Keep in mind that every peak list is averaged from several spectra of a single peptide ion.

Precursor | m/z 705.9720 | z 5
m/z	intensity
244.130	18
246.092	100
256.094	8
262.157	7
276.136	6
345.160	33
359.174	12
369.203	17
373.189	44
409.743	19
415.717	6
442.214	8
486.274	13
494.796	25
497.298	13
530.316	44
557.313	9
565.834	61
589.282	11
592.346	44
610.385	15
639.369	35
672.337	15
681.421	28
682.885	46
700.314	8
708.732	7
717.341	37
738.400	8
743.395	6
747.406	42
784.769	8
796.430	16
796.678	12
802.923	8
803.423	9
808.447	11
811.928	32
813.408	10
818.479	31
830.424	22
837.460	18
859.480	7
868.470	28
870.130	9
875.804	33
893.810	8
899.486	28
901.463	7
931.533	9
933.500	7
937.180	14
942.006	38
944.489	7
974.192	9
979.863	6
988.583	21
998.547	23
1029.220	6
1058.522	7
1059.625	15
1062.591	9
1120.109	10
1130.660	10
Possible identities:
1) MNVPFQLADSALDKLFLEESFAAGLHALKGHR (confidence 99%)
Modifications: none; Formula: C160H249N43O45S; Calculated mass: 3524.8238 Da; Share of listed intensity explained: 86%; Cleavages seen: 27 of 31; From protein: Phosphoserine aminotransferase (serC, P23721); Protein positions: 298-329
Fragment ions:
- int DK, 244.130
- b(2), 246.092
- int FQ, 276.136
- b(3), 345.160
- y(3), 369.203
- int PFQ, 373.189
- y(7)(2+), 409.743
- b(4), 442.214
- int PFQL, 486.274
- y(9)(2+), 494.796
- y(4), 497.298
- y(10)(2+), 530.316
- int PFQLA, 557.313
- y(11)(2+), 565.834
- b(5), 589.282
- y(5), 610.385
- y(12)(2+), 639.369
- int PFQLAD, 672.337
- y(6), 681.421
- y(13)(2+), 682.885
- b(6)-NH3, 700.314
- y(19)(3+), 708.732
- b(6), 717.341
- y(14)-H2O(2+), 738.400
- y(14)(2+), 747.406
- y(21)(3+), 784.769
- y(15)-H2O(2+), 802.923
- y(15)-H2O(2+) iso1, 803.423
- y(22)(3+), 808.447
- y(15)(2+), 811.928
- b(7)-NH3, 813.408
- y(7), 818.479
- b(7), 830.424
- y(23)(3+), 837.460
- y(16)(2+), 868.470
- y(24)(3+), 875.804
- y(25)(3+), 899.486
- b(8), 901.463
- y(17)-NH3(2+), 933.500
- y(26)(3+), 937.180
- y(17)(2+), 942.006
- y(27)(3+), 979.863
- y(9), 988.583
- y(18)(2+), 998.547
- y(10), 1059.625
- y(19)(2+), 1062.591
- y(20)(2+), 1120.109
- y(11), 1130.660

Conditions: The sample is from Escherichia coli. For these spectra the fragmentation method was HCD.